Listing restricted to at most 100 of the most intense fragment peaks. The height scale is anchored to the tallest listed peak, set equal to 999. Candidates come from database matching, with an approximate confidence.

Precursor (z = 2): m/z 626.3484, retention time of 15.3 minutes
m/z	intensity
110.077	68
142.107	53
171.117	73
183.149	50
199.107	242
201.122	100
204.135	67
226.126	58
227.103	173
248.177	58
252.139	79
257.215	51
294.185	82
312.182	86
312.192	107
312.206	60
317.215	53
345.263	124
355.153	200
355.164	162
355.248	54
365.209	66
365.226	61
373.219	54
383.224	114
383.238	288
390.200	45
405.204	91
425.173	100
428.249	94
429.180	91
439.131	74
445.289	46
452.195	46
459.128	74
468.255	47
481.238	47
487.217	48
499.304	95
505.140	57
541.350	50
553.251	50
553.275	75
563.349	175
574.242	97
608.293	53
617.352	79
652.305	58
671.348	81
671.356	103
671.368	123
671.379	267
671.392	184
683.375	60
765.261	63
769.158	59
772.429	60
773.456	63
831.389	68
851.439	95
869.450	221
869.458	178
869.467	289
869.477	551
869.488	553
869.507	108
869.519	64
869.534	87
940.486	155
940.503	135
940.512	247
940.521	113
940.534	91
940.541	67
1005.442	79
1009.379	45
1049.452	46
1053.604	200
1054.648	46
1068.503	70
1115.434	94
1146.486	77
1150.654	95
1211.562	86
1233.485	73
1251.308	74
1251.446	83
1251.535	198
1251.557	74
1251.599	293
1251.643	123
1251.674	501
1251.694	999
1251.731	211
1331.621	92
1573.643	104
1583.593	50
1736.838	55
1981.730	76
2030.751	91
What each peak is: 204.135 [y2 +GK], 317.215 [y3 +I], 671.368 [y6 +PEQ], 772.429 [y7 +T], 869.477 [y8 +P], 940.512 [y9 +A], 1053.604 [y10 +I], 1150.654 [y11 +P], 199.107 [b2 +TP], 312.192 [b3 +I], 383.224 [b4 +A], 428.249 [y4-NH3], 294.185 [b3-H2O], 617.352 [prec-H2O++], 1251.694 [prec]
Possible peptides:
1) TPIAPTPEQIGK [very strong, 99%]
Mods: none; Monoisotopic mass: 1250.6871 Da; Matched intensity: 26%; Bond coverage: 8 of 11; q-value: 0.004

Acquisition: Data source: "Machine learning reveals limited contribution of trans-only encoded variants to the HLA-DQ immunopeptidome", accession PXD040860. Taxon: Homo sapiens. The sample: run type: fraction series; strain: IHW09100; material: HLA-homozygous B lymphoblastoid cells; medium: RPMI with 15% fetal bovine serum and sodium pyruvate; extract: HLA-DQ-bound peptides (SPVL3 antibody affinity eluate); fraction: RP-HPLC fraction 17. Which protease was used? None; the peptides were measured undigested. The mass spectrometer used for acquisition was TripleTOF 5600.